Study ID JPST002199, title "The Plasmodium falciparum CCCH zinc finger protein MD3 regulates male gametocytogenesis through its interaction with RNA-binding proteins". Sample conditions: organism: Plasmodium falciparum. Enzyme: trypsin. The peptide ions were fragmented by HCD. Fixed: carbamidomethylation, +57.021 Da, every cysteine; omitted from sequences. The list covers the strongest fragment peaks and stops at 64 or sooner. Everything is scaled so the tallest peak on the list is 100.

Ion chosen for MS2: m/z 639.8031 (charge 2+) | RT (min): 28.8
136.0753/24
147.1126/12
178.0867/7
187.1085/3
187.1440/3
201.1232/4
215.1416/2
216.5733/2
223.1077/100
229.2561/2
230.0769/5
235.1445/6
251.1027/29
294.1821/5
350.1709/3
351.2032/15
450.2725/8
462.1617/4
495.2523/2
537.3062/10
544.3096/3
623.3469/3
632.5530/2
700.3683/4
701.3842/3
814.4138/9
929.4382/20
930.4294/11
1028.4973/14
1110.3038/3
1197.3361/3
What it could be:
1. SYVDNYSVGFK (99%)
Calculated monoisotopic mass: 1277.5928 Da | Precursor error: -0.9 ppm | Backbone bonds with an ion: 9 of 10 | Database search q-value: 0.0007 | Peptide ends: one end was not made by the enzyme | Stretches of unproven order: S1-Y2
Fragment annotation: 147.1126 (y1), 294.1821 (y2), 351.2032 (y3), 450.2725 (y4), 537.3062 (y5), 700.3683 (y6), 814.4138 (y7), 929.4382 (y8), 1028.4973 (y9), 251.1027 (b2), 350.1709 (b3), 223.1077 (a2), 187.1085 (int SV), 230.0769 (int DN), 136.0753 (Imm-Y)